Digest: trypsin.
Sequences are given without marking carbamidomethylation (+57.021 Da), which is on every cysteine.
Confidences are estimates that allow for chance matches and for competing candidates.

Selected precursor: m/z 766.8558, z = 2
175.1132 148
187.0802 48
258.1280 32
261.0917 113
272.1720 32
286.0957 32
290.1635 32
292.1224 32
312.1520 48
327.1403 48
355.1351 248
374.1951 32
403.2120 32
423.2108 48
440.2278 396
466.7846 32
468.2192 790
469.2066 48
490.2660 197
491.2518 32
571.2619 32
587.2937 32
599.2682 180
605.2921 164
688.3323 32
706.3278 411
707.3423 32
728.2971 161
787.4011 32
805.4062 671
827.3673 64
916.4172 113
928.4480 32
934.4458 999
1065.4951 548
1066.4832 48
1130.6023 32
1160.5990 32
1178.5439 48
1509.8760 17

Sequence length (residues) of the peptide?
Its length is 13 residues.

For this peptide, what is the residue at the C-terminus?
R, arginine.

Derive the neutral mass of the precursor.
Mass (neutral) 1531.697 Da, computed as (m/z − 1.00728) × 2.

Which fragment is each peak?
y1 (175.1132), y4 (490.2660), y5 (605.2921), y6 (706.3278), y7 (805.4062), y7^2 (403.2120), y8 (934.4458), y9 (1065.4951), y10 (1178.5439), b3 (355.1351), b4 (468.2192), b5 (599.2682), b6 (728.2971), b7 (827.3673), b8 (928.4480), y5-18 (587.2937), y6-18 (688.3323), y7-18 (787.4011), y8-18 (916.4172), y10-18 (1160.5990), a3 (327.1403), a4 (440.2278), a5 (571.2619), internal ME (261.0917), y6+i (707.3423), y9+i (1066.4832)

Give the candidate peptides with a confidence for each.
(-17.03)-QGWLMEVTDSLDR
Estimated probability: 99%

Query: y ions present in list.
y1, y4, y5, y6, y7, y8, y9 and y10.